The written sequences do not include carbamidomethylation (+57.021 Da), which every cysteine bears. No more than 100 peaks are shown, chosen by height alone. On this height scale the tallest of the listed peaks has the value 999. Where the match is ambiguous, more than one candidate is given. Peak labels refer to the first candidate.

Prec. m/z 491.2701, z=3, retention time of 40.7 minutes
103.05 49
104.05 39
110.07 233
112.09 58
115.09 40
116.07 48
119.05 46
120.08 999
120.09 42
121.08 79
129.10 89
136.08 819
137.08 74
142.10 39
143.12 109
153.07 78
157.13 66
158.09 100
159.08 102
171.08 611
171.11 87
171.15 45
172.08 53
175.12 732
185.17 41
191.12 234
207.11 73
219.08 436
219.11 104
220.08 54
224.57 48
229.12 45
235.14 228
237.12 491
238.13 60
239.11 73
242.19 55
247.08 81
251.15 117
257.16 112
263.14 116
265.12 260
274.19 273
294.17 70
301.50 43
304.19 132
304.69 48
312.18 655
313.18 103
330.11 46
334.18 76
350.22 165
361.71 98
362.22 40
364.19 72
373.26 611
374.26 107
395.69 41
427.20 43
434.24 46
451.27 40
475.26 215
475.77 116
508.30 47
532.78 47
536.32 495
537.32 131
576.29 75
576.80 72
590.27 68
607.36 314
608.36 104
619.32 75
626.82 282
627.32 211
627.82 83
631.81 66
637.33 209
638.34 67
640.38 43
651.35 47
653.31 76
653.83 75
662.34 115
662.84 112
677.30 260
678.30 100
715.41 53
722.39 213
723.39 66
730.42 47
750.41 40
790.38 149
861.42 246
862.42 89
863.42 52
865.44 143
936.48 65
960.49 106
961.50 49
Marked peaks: 175.12 y1 +R, 274.19 y2 +V, 373.26 y3 +V, 536.32 y4 +Y, 607.36 y5 +A, 722.39 y6 +D, 350.22 b3 +VLH, 451.27 b4 +T, 637.33 b6 +EG, 750.41 b7 +L, 865.44 b8 +D, 936.48 b9 +A, 158.09 y1-17, 257.16 y2-17, 619.32 b6-18, 185.17 a2, 334.18 AYV internal, 110.07 Imm-H, 112.09 Imm-R-17, 136.08 Imm-Y, 137.08 Imm-Y isotope, 374.26 y3 isotope, 537.32 y4 isotope, 608.36 y5 isotope, 638.34 b6 isotope, 723.39 y6 isotope
Rank 1: VLHTEGLDAYVVR
Match confidence: firm, 99%
Formula: C66H106N18O20
Calculated monoisotopic mass: 1470.7831 Da
Intensity explained: 36%
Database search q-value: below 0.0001
Protein match: CTP synthase (pyrG, A0ABY6I309)
Species: Streptomyces peucetius
Observed mass: 1470.788 Da
Order not fixed by the main ion series: V1-H3, E5-G6
Likely also present: DMTYVALSYDHR [z=3] - 247.08 b2, 312.18 y2, 427.20 y3, 590.27 y4, 677.30 y5, 790.38 y6, 861.42 y7, 960.49 y8

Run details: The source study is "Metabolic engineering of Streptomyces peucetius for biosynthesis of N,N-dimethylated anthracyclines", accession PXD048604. Sample source (organism): Streptomyces peucetius subsp. caesius. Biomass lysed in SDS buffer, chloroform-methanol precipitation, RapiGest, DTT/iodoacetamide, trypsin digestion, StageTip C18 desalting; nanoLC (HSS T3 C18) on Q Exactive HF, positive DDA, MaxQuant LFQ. Digest: trypsin. The measurements used Q Exactive HF as the mass spectrometer and HCD for fragmentation.